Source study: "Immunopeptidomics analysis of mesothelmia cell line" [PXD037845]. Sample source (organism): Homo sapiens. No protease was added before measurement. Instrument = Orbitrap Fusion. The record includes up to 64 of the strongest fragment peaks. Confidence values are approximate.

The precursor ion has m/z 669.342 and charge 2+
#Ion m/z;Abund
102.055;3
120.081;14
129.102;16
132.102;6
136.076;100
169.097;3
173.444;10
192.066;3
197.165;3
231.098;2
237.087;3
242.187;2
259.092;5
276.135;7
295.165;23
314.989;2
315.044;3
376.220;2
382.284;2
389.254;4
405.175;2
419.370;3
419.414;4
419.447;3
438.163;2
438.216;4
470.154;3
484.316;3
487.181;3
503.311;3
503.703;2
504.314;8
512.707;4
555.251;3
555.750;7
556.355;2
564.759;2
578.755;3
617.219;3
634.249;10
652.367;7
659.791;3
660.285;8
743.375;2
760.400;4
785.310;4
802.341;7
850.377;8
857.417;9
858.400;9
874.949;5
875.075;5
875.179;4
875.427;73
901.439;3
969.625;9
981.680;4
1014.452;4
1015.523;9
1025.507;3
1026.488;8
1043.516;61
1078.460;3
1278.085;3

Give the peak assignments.
y1 +I 132.102, y2 +Y 295.165, b2 +KI 242.187, b3 +F 389.254, b6 +QEN 760.400, b7 +D 875.427, b7^2 438.216, b9 +PA 1043.516, b6-NH3 743.375, b7-H2O 857.417, b7-NH3 858.400, b9-H2O 1025.507, b9-NH3 1026.488, a9 1015.523, int. PA 169.097, int. FQ 276.135, int. FQE 405.175, int. QEND 487.181, E immonium 102.055, F immonium 120.081, Y immonium 136.076

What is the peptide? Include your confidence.
  KIFQENDPAYI: 0.99

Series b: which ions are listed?
b2, b3, b6, b7 and b9.

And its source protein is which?
Protein SHQ1 homolog (SHQ1, Q6PI26), residues 367 to 377.